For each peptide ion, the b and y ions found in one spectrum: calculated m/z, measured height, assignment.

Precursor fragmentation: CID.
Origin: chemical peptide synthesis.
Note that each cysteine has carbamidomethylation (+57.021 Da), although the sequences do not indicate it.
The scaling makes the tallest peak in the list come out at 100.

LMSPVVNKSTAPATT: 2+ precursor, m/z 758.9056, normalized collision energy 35
[332.164,3] (b3)
[388.711,1] (y8++)
[389.203,42] (y4)
[460.240,6] (y5)
[528.285,4] (b5)
[529.289,1] (b10++)
[561.288,1] (y6)
[593.327,22] (y12++)
[613.334,2] (b12++)
[627.353,17] (b6)
[636.843,20] (y13++)
[648.320,8] (y7)
[699.376,28] (b14++)
[702.364,2] (y14++)
[741.396,20] (b7)
[776.415,4] (y8)
[869.491,4] (b8)
[890.458,16] (y9)
[956.523,3] (b9)
[989.526,12] (y10)
[1057.571,11] (b10)
[1088.595,1] (y11)
[1128.608,100] (b11)
[1185.647,11] (y12)
[1272.679,6] (y13)
[1296.698,5] (b13)

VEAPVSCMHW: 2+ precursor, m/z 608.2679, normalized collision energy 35
[205.097,12] (y1)
[229.118,30] (b2)
[300.155,27] (b3)
[342.156,5] (y2)
[397.208,8] (b4)
[410.167,4] (y6++)
[458.694,32] (y7++)
[473.197,6] (y3)
[494.212,100] (y8++)
[496.277,12] (b5)
[506.223,27] (b9++)
[558.734,7] (y9++)
[583.309,9] (b6)
[633.227,9] (y4)
[720.259,21] (y5)
[743.339,10] (b7)
[819.328,6] (y6)
[874.380,3] (b8)
[916.380,79] (y7)
[987.418,40] (y8)
[1011.439,16] (b9)
[1116.460,2] (y9)

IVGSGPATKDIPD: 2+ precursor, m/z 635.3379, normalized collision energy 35
[213.160,1] (b2)
[231.098,37] (y2)
[414.235,2] (b5)
[511.287,2] (b6)
[520.293,4] (b11++)
[529.262,4] (y11++)
[568.819,11] (b12++)
[578.796,2] (y12++)
[587.304,3] (y5)
[683.372,1] (b8)
[688.351,1] (y6)
[856.441,5] (y8)
[913.463,4] (y9)
[926.494,3] (b10)
[1039.578,100] (b11)
[1057.516,7] (y11)

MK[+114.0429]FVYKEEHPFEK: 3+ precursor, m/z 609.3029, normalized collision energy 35
[187.596,3] (b2++)
[260.642,7] (y4++)
[276.155,5] (y2)
[329.171,7] (y5++)
[374.186,27] (b2)
[392.197,4] (b5++)
[393.693,4] (y6++)
[423.224,10] (y3)
[456.244,4] (b6++)
[458.214,4] (y7++)
[520.277,56] (y4)
[521.254,29] (b3)
[522.261,20] (y8++)
[585.287,18] (b8++)
[603.793,4] (y9++)
[620.322,10] (b4)
[653.816,47] (b9++)
[657.336,17] (y5)
[702.342,5] (b10++)
[726.862,100] (y11++)
[775.877,13] (b11++)
[783.386,20] (b5)
[786.378,17] (y6)
[840.398,46] (b12++)
[847.930,21] (y12++)
[911.481,5] (b6)
[915.421,19] (y7)
[1040.523,3] (b7)
[1043.516,3] (y8)
[1169.566,4] (b8)
[1206.579,2] (y9)
[1306.625,7] (b9)

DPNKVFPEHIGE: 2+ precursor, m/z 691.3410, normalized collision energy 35
[318.166,1] (y3)
[455.225,9] (y4)
[528.280,2] (y9++)
[532.762,14] (b9++)
[554.293,8] (b5)
[584.267,3] (y5)
[585.301,10] (y10++)
[589.304,13] (b10++)
[617.814,5] (b11++)
[633.828,100] (y11++)
[681.320,25] (y6)
[701.362,20] (b6)
[828.389,26] (y7)
[927.457,17] (y8)
[1055.552,5] (y9)
[1064.516,4] (b9)

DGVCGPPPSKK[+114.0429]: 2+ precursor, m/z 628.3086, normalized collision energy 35
[261.156,2] (y1)
[272.124,8] (b3)
[384.224,19] (y6++)
[389.251,6] (y2)
[412.735,2] (y7++)
[432.155,24] (b4)
[476.283,2] (y3)
[489.176,23] (b5)
[492.750,58] (y8++)
[542.284,16] (y9++)
[570.795,61] (y10++)
[573.336,19] (y4)
[586.229,8] (b6)
[670.388,27] (y5)
[683.282,8] (b7)
[767.441,100] (y6)
[824.462,91] (y7)
[867.367,3] (b9)
[984.493,18] (y8)
[995.461,1] (b10)

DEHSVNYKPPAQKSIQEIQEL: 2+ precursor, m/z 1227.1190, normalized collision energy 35
[382.136,2] (b3)
[469.168,4] (b4)
[568.236,5] (b5)
[682.279,12] (b6)
[683.823,2] (b12++)
[740.904,3] (y13++)
[759.388,2] (y6)
[845.342,35] (b7)
[911.958,2] (b16++)
[959.504,3] (y8)
[973.437,40] (b8)
[976.479,10] (b17++)
[993.039,1] (y17++)
[1033.021,24] (b18++)
[1036.555,7] (y18++)
[1070.490,4] (b9)
[1087.599,8] (y9)
[1097.050,29] (b19++)
[1105.084,25] (y19++)
[1161.572,42] (b20++)
[1169.605,31] (y20++)
[1238.580,2] (b11)
[1286.695,3] (y11)
[1366.639,6] (b12)
[1383.748,5] (y12)
[1480.801,100] (y13)
[1494.734,8] (b13)
[1581.766,2] (b14)
[1608.896,10] (y14)
[1694.850,8] (b15)
[1771.959,5] (y15)
[1822.908,4] (b16)
[1886.002,7] (y16)
[1951.951,2] (b17)
[1985.070,1] (y17)

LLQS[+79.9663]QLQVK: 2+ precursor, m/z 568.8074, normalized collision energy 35
[227.175,25] (b2)
[244.166,3] (y4++)
[246.181,32] (y2)
[308.195,2] (y5++)
[355.234,14] (b3)
[374.240,34] (y3)
[455.723,100] (y7++)
[487.324,34] (y4)
[512.265,39] (y8++)
[522.232,6] (b4)
[615.382,11] (y5)
[650.291,8] (b5)
[763.375,14] (b6)
[782.381,44] (y6)
[891.434,17] (b7)
[910.439,15] (y7)
[990.502,29] (b8)